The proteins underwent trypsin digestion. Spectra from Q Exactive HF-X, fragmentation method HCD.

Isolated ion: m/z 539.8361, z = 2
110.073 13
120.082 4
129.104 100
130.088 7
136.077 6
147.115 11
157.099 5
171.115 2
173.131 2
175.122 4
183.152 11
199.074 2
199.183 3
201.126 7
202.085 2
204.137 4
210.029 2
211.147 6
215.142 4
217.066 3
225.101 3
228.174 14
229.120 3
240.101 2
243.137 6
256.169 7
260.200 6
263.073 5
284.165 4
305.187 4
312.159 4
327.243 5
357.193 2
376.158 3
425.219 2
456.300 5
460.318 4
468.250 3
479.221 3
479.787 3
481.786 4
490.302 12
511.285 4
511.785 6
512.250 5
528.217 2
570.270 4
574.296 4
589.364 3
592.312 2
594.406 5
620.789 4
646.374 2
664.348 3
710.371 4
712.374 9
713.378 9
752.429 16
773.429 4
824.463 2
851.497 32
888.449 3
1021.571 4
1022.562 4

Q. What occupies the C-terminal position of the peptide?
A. That is lysine (K).

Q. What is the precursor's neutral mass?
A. Multiplying (m/z − 1.00728) by 2 gives a neutral mass of 1077.658 Da.

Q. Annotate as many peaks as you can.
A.
y1-H2O+	129.10
y7+	851.50
y6+	752.43
b2+	228.17
y1+	147.12
y1-NH3+	130.09
immonium Y	136.08
y2+	260.20
b2-NH3+	211.15
b3+	327.24
y8-NH3++	481.79
y4+	460.32
y5+	589.36
internal VYES	479.22

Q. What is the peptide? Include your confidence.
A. {"VKVYESIIK": "confident, 99%"}